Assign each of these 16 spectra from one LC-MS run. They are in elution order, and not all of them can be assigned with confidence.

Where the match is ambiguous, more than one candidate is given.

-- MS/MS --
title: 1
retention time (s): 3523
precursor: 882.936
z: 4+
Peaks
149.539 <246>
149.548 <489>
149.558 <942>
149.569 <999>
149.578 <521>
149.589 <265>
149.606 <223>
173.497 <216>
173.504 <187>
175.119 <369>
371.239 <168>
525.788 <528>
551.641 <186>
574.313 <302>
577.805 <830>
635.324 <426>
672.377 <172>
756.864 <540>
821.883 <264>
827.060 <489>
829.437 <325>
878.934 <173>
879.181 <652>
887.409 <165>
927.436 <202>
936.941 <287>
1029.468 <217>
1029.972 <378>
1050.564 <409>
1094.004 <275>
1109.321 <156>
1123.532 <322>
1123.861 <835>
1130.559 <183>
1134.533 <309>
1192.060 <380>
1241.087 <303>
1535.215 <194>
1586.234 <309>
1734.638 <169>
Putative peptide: (+304.21)-RPQYSNPPVQGEVMEGADN(+0.98)QGAGEQGRPVR
Confidence in the match: 80%
Other contenders: none
Observed mass: 3527.715 Da
Labelled peaks: 577.805 is y11(2+); 756.864 is y15(2+); 525.788 is b6(2+); 827.060 is y24(3+); 635.324 is y12(2+); 1050.564 is b6; 1029.972 is y20(2+) isotope; 175.119 is y1; 829.437 is b12(2+); 1134.533 is y22-NH3(2+); 574.313 is b7(2+); 1029.468 is y20(2+); 927.436 is y18-H2O(2+); 1130.559 is b18(2+); 672.377 is b9(2+); 371.239 is y3

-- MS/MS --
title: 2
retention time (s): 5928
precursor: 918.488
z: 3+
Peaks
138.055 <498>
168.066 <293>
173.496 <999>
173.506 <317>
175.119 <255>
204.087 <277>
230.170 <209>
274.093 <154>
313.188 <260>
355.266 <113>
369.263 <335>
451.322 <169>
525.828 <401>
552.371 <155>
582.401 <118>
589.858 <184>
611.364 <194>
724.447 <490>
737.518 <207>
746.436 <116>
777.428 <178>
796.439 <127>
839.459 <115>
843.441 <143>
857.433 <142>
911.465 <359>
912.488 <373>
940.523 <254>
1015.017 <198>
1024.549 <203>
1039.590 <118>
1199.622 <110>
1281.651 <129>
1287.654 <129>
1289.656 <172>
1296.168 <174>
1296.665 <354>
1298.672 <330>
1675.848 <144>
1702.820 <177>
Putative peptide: (+304.21)-K(+304.21)PTDGASSSNC(+57.02)VTDISHLVR isolated at M+1
Confidence in the match: 99%
Other contenders: none
Chemical formula: C103[13C]14H196N30[15N]4O39S
Theoretical neutral mass: 2751.4471 Da
Source protein: Nuclear autoantigenic sperm protein (Nasp, Q99MD9)
Taxon: Mus musculus
Observed mass: 2752.442 Da (M+1 peak)
Order not fixed by the main ion series: P2-D4, G5-A6, S7-N10, T13-D14, S16-V19
Labelled peaks: 724.447 is y6; 525.828 is b4(2+); 912.488 is p-NH3(3+); 369.263 is b1(2+); 175.119 is y1; 940.523 is y8; 737.518 is b1; 1015.017 is b14(2+); 611.364 is y5; 589.858 is b6(2+); 777.428 is b10(2+); 1702.820 is y16; 857.433 is b11(2+); 1039.590 is y9; 1199.622 is y10

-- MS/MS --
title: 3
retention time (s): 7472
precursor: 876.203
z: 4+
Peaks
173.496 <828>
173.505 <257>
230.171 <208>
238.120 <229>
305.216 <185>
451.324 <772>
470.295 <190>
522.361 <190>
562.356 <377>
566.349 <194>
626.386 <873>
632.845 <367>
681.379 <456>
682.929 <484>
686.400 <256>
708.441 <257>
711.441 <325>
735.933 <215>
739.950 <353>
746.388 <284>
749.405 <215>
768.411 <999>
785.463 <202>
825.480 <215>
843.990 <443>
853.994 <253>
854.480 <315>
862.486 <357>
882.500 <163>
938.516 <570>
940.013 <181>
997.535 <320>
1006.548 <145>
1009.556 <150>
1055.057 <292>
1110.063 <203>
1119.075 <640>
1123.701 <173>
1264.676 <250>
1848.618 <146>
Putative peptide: (+304.21)-K(+304.21)SDLAQLGGGGGGGDDNEPTGAGISDDK(+304.21) isolated at M+1
Confidence in the match: 98%
Other contenders: none
Chemical formula: C127[13C]21H241N35[15N]6O55
Theoretical neutral mass: 3499.7848 Da
Source protein: Deoxynucleotidyltransferase terminal-interacting protein 2 (Dnttip2, Q8R2M2)
Taxon: Mus musculus
Observed mass: 3500.783 Da (M+1 peak)
Order not fixed by the main ion series: K1-D3, L4-A5, N17-E18, P19-G21, G23-I24
Labelled peaks: 768.411 is y4; 626.386 is b6(2+); 451.324 is y1; 1119.075 is b18(2+); 938.516 is y6; 682.929 is b7(2+); 681.379 is y3; 562.356 is b5(2+); 632.845 is y10(2+); 739.950 is b9(2+); 711.441 is b8(2+); 997.535 is b16(2+); 853.994 is b13(2+); 1264.676 is y10; 825.480 is b12(2+); 1110.063 is b18-H2O(2+); 566.349 is y2; 470.295 is b3(2+); 305.216 is intact tag; 940.013 is b15(2+); 1123.701 is b5; 882.500 is b14(2+); 1009.556 is y7

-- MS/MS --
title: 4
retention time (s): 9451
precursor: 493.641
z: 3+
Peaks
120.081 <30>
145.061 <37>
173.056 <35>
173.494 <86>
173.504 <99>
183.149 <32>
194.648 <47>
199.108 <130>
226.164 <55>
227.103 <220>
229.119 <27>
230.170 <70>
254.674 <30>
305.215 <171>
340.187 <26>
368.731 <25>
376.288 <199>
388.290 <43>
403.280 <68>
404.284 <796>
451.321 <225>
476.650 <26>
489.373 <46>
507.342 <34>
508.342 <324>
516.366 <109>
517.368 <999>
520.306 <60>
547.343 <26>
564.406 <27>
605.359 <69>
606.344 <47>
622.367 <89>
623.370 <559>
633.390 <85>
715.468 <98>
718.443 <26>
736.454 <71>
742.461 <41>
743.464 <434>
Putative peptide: (+304.21)-VIPELN(+0.98)GK(+304.21)
Confidence in the match: 99%
Other contenders: none
Chemical formula: C55[13C]14H117N11[15N]4O19
Theoretical neutral mass: 1477.9001 Da
Observed mass: 1477.901 Da
Order not fixed by the main ion series: P3-E4
Labelled peaks: 517.368 is b2; 404.284 is b1; 623.370 is y3; 743.464 is b4; 508.342 is y2; 451.321 is y1; 227.103 is internal PE; 376.288 is a1; 305.215 is intact tag; 199.108 is internal PE-CO; 715.468 is a4; 736.454 is y4; 605.359 is y3-H2O; 226.164 is y1(2+); 606.344 is y3-NH3; 489.373 is a2; 145.061 is internal N(+0.98)G-CO; 173.056 is internal N(+0.98)G; 254.674 is y2(2+); 229.119 is internal LN(+0.98); 340.187 is internal IPE; 718.443 is y4-H2O; 368.731 is y4(2+)

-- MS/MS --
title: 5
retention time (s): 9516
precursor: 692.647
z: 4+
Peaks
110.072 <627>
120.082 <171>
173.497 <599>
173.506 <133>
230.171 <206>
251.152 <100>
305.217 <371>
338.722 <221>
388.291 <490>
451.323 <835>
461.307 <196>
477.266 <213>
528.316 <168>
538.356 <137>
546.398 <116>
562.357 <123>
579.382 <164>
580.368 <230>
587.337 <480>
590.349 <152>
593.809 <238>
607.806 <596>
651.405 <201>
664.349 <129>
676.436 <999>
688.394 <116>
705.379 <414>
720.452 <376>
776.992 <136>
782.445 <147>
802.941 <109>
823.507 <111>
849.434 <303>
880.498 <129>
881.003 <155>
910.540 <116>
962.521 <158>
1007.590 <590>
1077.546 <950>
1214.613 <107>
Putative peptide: (+304.21)-GDLDSGLDHLK(+304.21)PSFPQK(+304.21) isolated at M+1
Confidence in the match: 99%
Other contenders: none
Chemical formula: C106[13C]21H203N25[15N]6O36
Theoretical neutral mass: 2765.5534 Da
Source protein: X-ray repair cross-complementing protein 5 (Xrcc5, P27641)
Taxon: Mus musculus
Observed mass: 2766.559 Da (M+1 peak)
Order not fixed by the main ion series: G1-D2, S5-G6
Labelled peaks: 676.436 is y3; 1077.546 is b8; 451.323 is y1; 110.072 is immonium H; 607.806 is b9(2+); 1007.590 is y6; 587.337 is b11(3+); 705.379 is b4; 720.452 is y7(2+); 305.217 is intact tag; 849.434 is b6; 338.722 is y3(2+); 477.266 is b2; 120.082 is immonium F; 579.382 is y2; 962.521 is b7; 881.003 is b11(2+) isotope; 590.349 is b3; 776.992 is y8(2+); 664.349 is b10(2+); 880.498 is b11(2+); 562.357 is a3; 910.540 is y5; 546.398 is internal LK(+304.21); 823.507 is y4; 1214.613 is b9; 251.152 is internal HL

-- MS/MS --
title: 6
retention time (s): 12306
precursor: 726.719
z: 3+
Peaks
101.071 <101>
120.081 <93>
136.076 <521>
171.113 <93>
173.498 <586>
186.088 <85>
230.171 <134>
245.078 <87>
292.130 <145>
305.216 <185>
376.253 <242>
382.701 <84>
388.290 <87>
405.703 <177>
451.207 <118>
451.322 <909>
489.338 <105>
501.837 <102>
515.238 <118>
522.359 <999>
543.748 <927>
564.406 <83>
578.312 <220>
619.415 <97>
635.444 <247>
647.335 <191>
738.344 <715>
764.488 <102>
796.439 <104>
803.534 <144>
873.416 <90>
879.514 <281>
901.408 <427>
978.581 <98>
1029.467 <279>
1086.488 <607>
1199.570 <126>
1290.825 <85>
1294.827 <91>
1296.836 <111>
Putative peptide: (+304.21)-ASDC(+57.02)YQGLVDELAK(+304.21) isolated at M+1
Confidence in the match: 99%
Other contenders: none
Chemical formula: C82[13C]14H155N19[15N]4O31S
Theoretical neutral mass: 2176.1331 Da
Source protein: IQ motif containing GTPase activating protein 3 (Iqgap3, F8VQ29)
Taxon: Mus musculus
Observed mass: 2177.135 Da (M+1 peak)
Order not fixed by the main ion series: S2-D3
Labelled peaks: 522.359 is y2; 451.322 is y1; 738.344 is b4; 1086.488 is b7; 136.076 is immonium Y; 901.408 is b5; 879.514 is y5; 1029.467 is b6; 635.444 is y3; 376.253 is b1; 578.312 is b3; 305.216 is intact tag; 292.130 is internal YQ; 1199.570 is b8; 764.488 is y4; 101.071 is immonium Q; 978.581 is y6; 171.113 is internal GL; 873.416 is a5; 245.078 is internal DE; 186.088 is internal QG

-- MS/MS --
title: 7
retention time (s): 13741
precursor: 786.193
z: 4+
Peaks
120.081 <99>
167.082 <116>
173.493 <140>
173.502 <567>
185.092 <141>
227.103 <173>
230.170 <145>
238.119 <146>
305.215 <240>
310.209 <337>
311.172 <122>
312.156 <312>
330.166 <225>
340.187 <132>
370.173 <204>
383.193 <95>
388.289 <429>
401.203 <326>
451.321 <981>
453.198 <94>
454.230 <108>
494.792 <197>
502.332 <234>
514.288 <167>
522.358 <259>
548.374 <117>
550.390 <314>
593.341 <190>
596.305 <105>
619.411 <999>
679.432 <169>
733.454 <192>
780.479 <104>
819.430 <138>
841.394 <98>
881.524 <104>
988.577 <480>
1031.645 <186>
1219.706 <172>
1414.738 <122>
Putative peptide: DTIALLC(+57.02)K(+304.21)PEPELNAAIPSANPAK(+304.21)
Confidence in the match: 90%
Other contenders: none
Chemical formula: C127[13C]14H235N31[15N]4O42S
Theoretical neutral mass: 3140.7401 Da
Source protein: Programmed cell death 6-interacting protein (Pdcd6ip, Q9WU78)
Taxon: Mus musculus
Observed mass: 3140.743 Da
Order not fixed by the main ion series: D1-I3, L6-K8, P9-I17, P18-A20
Labelled peaks: 619.411 is y3; 451.321 is y1; 988.577 is y7; 310.209 is y3(2+); 401.203 is b4; 312.156 is b3-H2O; 522.358 is y2; 305.215 is intact tag; 330.166 is b3; 370.173 is internal PSAN; 494.792 is y7(2+); 733.454 is y4; 593.341 is internal C(+57.02)K(+304.21); 227.103 is internal PE; 1219.706 is b8; 514.288 is b5; 185.092 is internal PS; 340.187 is internal PEL; 167.082 is internal PS-H2O; 454.230 is internal PELN; 596.305 is internal PELNAA; 383.193 is b4-H2O; 453.198 is internal PEPE

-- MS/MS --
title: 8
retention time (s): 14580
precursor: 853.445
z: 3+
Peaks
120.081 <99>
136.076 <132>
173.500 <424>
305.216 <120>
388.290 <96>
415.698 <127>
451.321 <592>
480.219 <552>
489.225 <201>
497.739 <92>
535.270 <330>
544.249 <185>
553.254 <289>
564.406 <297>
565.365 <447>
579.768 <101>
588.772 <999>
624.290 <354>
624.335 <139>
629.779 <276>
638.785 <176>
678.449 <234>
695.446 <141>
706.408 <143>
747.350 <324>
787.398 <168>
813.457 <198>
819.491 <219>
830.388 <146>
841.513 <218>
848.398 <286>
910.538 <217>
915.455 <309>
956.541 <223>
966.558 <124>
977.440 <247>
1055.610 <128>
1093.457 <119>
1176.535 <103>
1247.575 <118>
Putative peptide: (+304.21)-TSVNLFPTISVGPSVDSSC(+57.02)ER isolated at M+2
Confidence in the match: 65%
Other contenders: none
Observed mass: 2557.313 Da (M+2 peak)
Labelled peaks: 747.350 is y14(2+); 819.491 is b5; 706.408 is b4; 966.558 is b6; 305.216 is intact tag; 1093.457 is y10; 120.081 is immonium F

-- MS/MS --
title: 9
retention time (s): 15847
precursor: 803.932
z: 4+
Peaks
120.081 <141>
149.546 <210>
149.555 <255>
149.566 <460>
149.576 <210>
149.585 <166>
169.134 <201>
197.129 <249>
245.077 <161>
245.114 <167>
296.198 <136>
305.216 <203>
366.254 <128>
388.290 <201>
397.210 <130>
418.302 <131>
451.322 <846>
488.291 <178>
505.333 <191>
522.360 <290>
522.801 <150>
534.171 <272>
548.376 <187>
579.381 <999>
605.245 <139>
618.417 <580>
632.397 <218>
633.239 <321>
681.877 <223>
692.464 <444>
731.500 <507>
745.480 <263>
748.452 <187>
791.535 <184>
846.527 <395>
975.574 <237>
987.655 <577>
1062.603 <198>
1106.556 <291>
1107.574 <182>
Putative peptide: (+304.21)-SILIDESTQATEPEC(+57.02)M(+15.99)VPVVLGAK(+304.21) isolated at M+1
Confidence in the match: 90%
Other contenders: (+304.21)-SILIDESTQATEP(+15.99)EC(+57.02)MVPVVLGAK(+304.21) isolated at M+1, probability 5%
Chemical formula: C127[13C]14H237N29[15N]4O46S2
Theoretical neutral mass: 3210.7013 Da
Source protein: Regulator of nonsense transcripts 1 (Upf1, Q9EPU0)
Taxon: Mus musculus
Observed mass: 3211.699 Da (M+1 peak)
Order not fixed by the main ion series: S1-I2, T8-V17, P18-V19
Labelled peaks for the first candidate: 579.381 is y3; 451.322 is y1; 618.417 is b3; 987.655 is y7; 731.500 is b4; 692.464 is y4; 846.527 is b5; 633.239 is internal PEC(+57.02)M(+15.99)V; 522.360 is y2; 534.171 is internal PEC(+57.02)M(+15.99); 197.129 is internal VP; 975.574 is b6; 305.216 is intact tag; 169.134 is internal VP-CO; 1062.603 is b7; 505.333 is b2; 791.535 is y5; 245.077 is internal DE; 296.198 is internal VPV

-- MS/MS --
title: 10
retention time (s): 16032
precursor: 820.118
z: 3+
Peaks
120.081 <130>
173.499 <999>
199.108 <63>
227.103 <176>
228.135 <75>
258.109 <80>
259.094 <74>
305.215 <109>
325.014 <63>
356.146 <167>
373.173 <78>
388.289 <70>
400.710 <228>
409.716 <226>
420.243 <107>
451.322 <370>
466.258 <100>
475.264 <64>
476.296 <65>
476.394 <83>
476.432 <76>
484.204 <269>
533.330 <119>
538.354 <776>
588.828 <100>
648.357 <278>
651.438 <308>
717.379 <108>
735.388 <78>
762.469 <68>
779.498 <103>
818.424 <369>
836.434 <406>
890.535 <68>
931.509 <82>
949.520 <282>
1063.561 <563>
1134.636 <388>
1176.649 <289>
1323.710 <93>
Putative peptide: (+304.21)-DLDSTLNIFPEEQISK(+304.21) isolated at M+1
Confidence in the match: 99%
Other contenders: none
Chemical formula: C97[13C]14H179N21[15N]4O36
Theoretical neutral mass: 2456.3296 Da
Source protein: Microtubule-actin cross-linking factor 1, isoforms 6/7 (Macf1, Q69ZZ9)
Taxon: Mus musculus
Observed mass: 2457.332 Da (M+1 peak)
Order not fixed by the main ion series: P10-E12
Labelled peaks: 538.354 is y2; 1063.561 is b7; 836.434 is b5; 1134.636 is y7; 451.322 is y1; 818.424 is b5-H2O; 651.438 is y3; 1176.649 is b8; 949.520 is b6; 648.357 is b3; 484.204 is internal PEEQ; 227.103 is internal PE; 356.146 is internal PEE; 120.081 is immonium F; 533.330 is b2; 305.215 is intact tag; 717.379 is b4-H2O; 420.243 is b1; 779.498 is y4; 1323.710 is b9; 931.509 is b6-H2O; 258.109 is internal EQ; 735.388 is b4; 228.135 is internal LN; 259.094 is internal EE; 890.535 is y5-H2O; 762.469 is y4-NH3; 199.108 is internal PE-CO

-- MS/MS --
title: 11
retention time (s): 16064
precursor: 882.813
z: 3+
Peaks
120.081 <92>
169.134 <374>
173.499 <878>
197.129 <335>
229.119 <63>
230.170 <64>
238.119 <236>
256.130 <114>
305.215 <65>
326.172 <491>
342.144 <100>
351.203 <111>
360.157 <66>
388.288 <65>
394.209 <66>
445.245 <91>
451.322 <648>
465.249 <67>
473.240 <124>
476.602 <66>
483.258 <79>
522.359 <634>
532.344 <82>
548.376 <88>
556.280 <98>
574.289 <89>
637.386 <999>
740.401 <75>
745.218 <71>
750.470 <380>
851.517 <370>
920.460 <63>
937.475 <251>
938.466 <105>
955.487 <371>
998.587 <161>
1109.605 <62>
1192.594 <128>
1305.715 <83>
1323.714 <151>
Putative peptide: ASGPGLNTTGVPASLPVEFTIDAK(+304.21)
Confidence in the match: 90%
Other contenders: none
Chemical formula: C112[13C]7H193N27[15N]2O38
Theoretical neutral mass: 2645.4237 Da
Source protein: Filamin-A (Flna, Q8BTM8)
Taxon: Mus musculus
Observed mass: 2645.417 Da
Order not fixed by the main ion series: A1-L6, N7-V11, P12-E18
Labelled peaks: 637.386 is y3; 451.322 is y1; 522.359 is y2; 326.172 is internal PVE; 750.470 is y4; 169.134 is internal VP-CO; 955.487 is b11; 851.517 is y5; 197.129 is internal VP; 937.475 is b11-H2O; 238.119 is internal PAS-H2O; 998.587 is y6; 1192.594 is b14-H2O; 473.240 is internal PVEF; 256.130 is internal PAS; 938.466 is b11-NH3; 120.081 is immonium F; 574.289 is internal PVEFT; 483.258 is b6; 465.249 is b6-H2O; 305.215 is intact tag; 229.119 is internal VE

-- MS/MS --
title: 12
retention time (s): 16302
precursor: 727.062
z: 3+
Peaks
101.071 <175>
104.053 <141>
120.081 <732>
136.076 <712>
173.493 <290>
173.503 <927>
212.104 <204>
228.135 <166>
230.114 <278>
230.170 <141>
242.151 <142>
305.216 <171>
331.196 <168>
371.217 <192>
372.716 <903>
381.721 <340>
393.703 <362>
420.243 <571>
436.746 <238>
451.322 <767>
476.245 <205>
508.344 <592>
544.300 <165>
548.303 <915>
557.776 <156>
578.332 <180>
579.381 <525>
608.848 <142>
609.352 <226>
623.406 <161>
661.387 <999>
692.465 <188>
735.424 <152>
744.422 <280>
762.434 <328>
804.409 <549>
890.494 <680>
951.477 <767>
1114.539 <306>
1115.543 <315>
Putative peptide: (+304.21)-DPETGFYMLQLAGK(+304.21) isolated at M+1
Confidence in the match: 95%
Other contenders: none
Chemical formula: C87[13C]14H158N18[15N]4O28S
Theoretical neutral mass: 2177.1688 Da
Source protein: Epiplakin (Eppk1, Q8R0W0)
Taxon: Mus musculus
Observed mass: 2178.164 Da (M+1 peak)
Order not fixed by the main ion series: P2-G5, M8-Q10
Labelled peaks: 451.322 is y1; 951.477 is b6; 120.081 is immonium F; 136.076 is immonium Y; 508.344 is y2; 420.243 is b1; 804.409 is b5; 579.381 is y3; 1115.543 is b7 isotope; 1114.539 is b7; 692.465 is y4; 101.071 is immonium Q; 305.216 is intact tag; 242.151 is internal LAG; 104.053 is immonium M

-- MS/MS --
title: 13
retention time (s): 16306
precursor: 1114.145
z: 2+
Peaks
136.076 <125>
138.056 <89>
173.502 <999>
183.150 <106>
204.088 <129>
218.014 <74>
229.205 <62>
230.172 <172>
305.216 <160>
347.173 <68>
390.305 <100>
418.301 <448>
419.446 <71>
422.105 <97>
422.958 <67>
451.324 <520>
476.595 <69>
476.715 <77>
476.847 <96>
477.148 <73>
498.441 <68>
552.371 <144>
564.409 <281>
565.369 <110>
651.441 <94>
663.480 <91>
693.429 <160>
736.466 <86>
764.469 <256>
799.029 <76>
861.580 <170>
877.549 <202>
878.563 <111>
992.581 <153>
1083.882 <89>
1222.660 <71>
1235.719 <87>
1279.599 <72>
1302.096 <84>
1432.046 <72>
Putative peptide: (+304.21)-IFQALN(+0.98)GATDEVVLK(+304.21)
Confidence in the match: 90%
Other contenders: none
Chemical formula: C89[13C]14H169N19[15N]4O30
Theoretical neutral mass: 2226.2757 Da
Source protein: Procollagen-lysine,2-oxoglutarate 5-dioxygenase 2 (Plod2, Q9R0B9)
Taxon: Mus musculus
Observed mass: 2226.275 Da
Order not fixed by the main ion series: G7-V12
Labelled peaks: 451.324 is y1; 418.301 is b1; 564.409 is y2; 764.469 is b4; 877.549 is b5; 693.429 is b3; 305.216 is intact tag; 992.581 is b6; 565.369 is b2; 390.305 is a1; 663.480 is y3; 1235.719 is y9; 347.173 is internal FQA

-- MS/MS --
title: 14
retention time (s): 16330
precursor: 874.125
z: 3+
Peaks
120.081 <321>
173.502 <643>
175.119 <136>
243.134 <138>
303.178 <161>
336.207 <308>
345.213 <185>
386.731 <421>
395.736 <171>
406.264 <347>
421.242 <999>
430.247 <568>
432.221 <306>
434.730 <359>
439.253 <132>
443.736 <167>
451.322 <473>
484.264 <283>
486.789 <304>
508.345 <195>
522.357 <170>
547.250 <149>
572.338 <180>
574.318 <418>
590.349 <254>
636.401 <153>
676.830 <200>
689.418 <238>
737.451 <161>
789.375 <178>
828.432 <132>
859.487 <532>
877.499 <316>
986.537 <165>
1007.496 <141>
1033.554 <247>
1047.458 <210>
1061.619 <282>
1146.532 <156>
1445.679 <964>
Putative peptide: (+304.21)-TPSVTSLALPTTVEELEDEGAR isolated at M+1
Confidence in the match: 99%
Other contenders: none
Chemical formula: C106[13C]7H188N26[15N]2O42
Theoretical neutral mass: 2618.3611 Da
Source protein: U3 small nucleolar RNA-associated protein 14 homolog A (Utp14a, Q640M1)
Taxon: Mus musculus
Observed mass: 2619.353 Da (M+1 peak)
Order not fixed by the main ion series: P2-S3, T5-S6, L7-A8, P10-T12, L16-E17, G20-A21
Labelled peaks: 1445.679 is y13; 859.487 is b6-H2O; 406.264 is b1; 877.499 is b6; 432.221 is y4; 1061.619 is b8; 590.349 is b3; 689.418 is b4; 1047.458 is y9; 572.338 is b3-H2O; 789.375 is y7; 303.178 is y3; 1146.532 is y10; 547.250 is y5; 175.119 is y1

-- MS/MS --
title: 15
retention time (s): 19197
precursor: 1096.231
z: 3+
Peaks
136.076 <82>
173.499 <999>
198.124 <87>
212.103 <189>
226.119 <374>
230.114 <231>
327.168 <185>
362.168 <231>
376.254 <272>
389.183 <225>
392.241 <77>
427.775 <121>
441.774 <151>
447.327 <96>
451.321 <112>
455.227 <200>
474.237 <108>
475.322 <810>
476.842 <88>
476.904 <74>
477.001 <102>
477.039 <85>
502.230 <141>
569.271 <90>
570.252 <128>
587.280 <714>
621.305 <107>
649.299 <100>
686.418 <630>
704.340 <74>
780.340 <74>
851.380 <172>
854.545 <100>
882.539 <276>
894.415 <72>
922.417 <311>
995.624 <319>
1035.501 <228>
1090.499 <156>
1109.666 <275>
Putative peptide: (+304.21)-AVPNPVINPYQPAPPSGYFMAAIPQTQN
Confidence in the match: 90%
Other contenders: none
Chemical formula: C145[13C]7H229N35[15N]2O42S
Theoretical neutral mass: 3285.6817 Da
Source protein: Polyadenylate-binding protein 1 (Pabpc1, P29341)
Taxon: Mus musculus
Observed mass: 3285.671 Da
Order not fixed by the main ion series: P3-N4, P5-V6, P9-I23, P24-Q25, T26-N28
Labelled peaks: 475.322 is b2; 587.280 is y5; 686.418 is b4; 226.119 is internal QP; 995.624 is b7; 882.539 is b6; 1109.666 is b8; 376.254 is b1; 362.168 is y3; 230.114 is internal QT; 389.183 is internal PYQ; 455.227 is internal PQTQ; 212.103 is internal PN; 327.168 is internal PQT; 502.230 is internal PPSGY; 570.252 is y5-NH3; 854.545 is a6; 649.299 is internal PPSGYF; 447.327 is a2; 569.271 is y5-H2O; 198.124 is internal QP-CO; 136.076 is immonium Y

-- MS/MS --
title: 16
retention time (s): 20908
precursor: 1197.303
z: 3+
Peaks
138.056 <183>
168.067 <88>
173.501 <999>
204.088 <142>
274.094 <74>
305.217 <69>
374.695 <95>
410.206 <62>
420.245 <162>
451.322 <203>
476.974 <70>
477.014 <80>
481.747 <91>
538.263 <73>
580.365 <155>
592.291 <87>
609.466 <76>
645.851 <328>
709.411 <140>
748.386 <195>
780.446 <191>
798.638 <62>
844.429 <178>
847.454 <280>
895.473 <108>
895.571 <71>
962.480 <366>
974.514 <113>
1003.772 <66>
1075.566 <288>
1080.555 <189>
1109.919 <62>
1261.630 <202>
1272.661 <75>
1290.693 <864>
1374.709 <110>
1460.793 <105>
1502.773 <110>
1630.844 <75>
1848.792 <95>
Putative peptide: (+304.21)-N(+0.98)GDGVVDIGELQQGLQSLGIPLGQDAEEK(+304.21) isolated at M+1
Confidence in the match: 90%
Other contenders: none
Chemical formula: C142[13C]14H256N36[15N]4O55
Theoretical neutral mass: 3587.8816 Da
Source protein: Mitochondrial adenyl nucleotide antiporter SLC25A24 (Slc25a24, Q8BMD8)
Taxon: Mus musculus
Observed mass: 3588.887 Da (M+1 peak)
Order not fixed by the main ion series: G2-D3, G4-V5, G9-E10, G14-L18, G19-I20, P21-L22, G23-Q24
Labelled peaks: 1290.693 is y9; 962.480 is b7; 645.851 is y9(2+); 1075.566 is b8; 847.454 is b6; 451.322 is y1; 1261.630 is b10; 748.386 is b5; 780.446 is y4; 1080.555 is y7; 420.245 is b1; 580.365 is y2; 709.411 is y3; 1374.709 is b11; 1502.773 is b12; 895.473 is y5; 1460.793 is y11; 592.291 is b3; 1630.844 is b13; 305.217 is intact tag

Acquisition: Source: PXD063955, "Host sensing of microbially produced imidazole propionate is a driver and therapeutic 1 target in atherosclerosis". The specimen is from Mus musculus. The digestion used trypsin. How were the spectra acquired? On Orbitrap Fusion, using HCD.